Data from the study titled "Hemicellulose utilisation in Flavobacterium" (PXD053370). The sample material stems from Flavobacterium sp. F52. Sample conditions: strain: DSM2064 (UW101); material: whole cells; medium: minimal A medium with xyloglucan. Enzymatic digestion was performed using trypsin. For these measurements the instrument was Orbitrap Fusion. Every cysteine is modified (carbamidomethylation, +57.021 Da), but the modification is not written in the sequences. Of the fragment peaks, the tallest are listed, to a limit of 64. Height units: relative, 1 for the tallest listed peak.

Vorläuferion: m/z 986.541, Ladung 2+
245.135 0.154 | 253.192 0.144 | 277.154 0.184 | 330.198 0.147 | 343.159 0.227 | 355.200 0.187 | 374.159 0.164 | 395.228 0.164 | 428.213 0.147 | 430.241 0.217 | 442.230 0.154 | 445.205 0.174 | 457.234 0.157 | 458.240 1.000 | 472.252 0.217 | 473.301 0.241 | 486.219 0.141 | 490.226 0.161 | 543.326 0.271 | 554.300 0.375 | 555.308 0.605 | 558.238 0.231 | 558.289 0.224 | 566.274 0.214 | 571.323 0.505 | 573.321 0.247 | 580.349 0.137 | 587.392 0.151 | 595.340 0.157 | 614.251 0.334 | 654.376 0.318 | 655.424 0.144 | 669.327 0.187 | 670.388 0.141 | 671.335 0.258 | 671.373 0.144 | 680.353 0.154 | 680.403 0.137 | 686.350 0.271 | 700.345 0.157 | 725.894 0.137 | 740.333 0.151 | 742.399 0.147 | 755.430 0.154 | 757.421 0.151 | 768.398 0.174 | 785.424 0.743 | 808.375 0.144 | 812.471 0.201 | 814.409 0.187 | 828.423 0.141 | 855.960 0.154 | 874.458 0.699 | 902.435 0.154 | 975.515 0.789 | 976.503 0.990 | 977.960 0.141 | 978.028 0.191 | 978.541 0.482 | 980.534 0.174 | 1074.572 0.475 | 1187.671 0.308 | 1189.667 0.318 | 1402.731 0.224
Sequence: MLVNIDVLVTGLNNTLDK, 90%
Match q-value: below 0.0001
Peak assignments:
245.135 0.154 <b2+> | 253.192 0.144 <unknown> | 277.154 0.184 <unknown> | 330.198 0.147 <unknown> | 343.159 0.227 <internal NID> | 355.200 0.187 <unknown> | 374.159 0.164 <unknown> | 395.228 0.164 <unknown> | 428.213 0.147 <unknown> | 430.241 0.217 <unknown> | 442.230 0.154 <internal VNID> | 445.205 0.174 <unknown> | 457.234 0.157 <unknown> | 458.240 1.000 <b4+> | 472.252 0.217 <unknown> | 473.301 0.241 <unknown> | 486.219 0.141 <unknown> | 490.226 0.161 <unknown> | 543.326 0.271 <a5+> | 554.300 0.375 <b5-NH3+> | 555.308 0.605 <unknown> | 558.238 0.231 <unknown> | 558.289 0.224 <unknown> | 566.274 0.214 <unknown> | 571.323 0.505 <b5+> | 573.321 0.247 <unknown> | 580.349 0.137 <unknown> | 587.392 0.151 <unknown> | 595.340 0.157 <unknown> | 614.251 0.334 <unknown> | 654.376 0.318 <unknown> | 655.424 0.144 <unknown> | 669.327 0.187 <b6-NH3+> | 670.388 0.141 <unknown> | 671.335 0.258 <unknown> | 671.373 0.144 <unknown> | 680.353 0.154 <unknown> | 680.403 0.137 <unknown> | 686.350 0.271 <b6+> | 700.345 0.157 <unknown> | 725.894 0.137 <unknown> | 740.333 0.151 <unknown> | 742.399 0.147 <unknown> | 755.430 0.154 <unknown> | 757.421 0.151 <a7+> | 768.398 0.174 <b7-NH3+> | 785.424 0.743 <b7+> | 808.375 0.144 <unknown> | 812.471 0.201 <unknown> | 814.409 0.187 <unknown> | 828.423 0.141 <unknown> | 855.960 0.154 <y16-NH3++> | 874.458 0.699 <y8+> | 902.435 0.154 <unknown> | 975.515 0.789 <y9+> | 976.503 0.990 <unknown> | 977.960 0.141 <unknown> | 978.028 0.191 <prec-NH3++> | 978.541 0.482 <unknown> | 980.534 0.174 <b9-NH3+> | 1074.572 0.475 <y10+> | 1187.671 0.308 <y11+> | 1189.667 0.318 <unknown> | 1402.731 0.224 <unknown>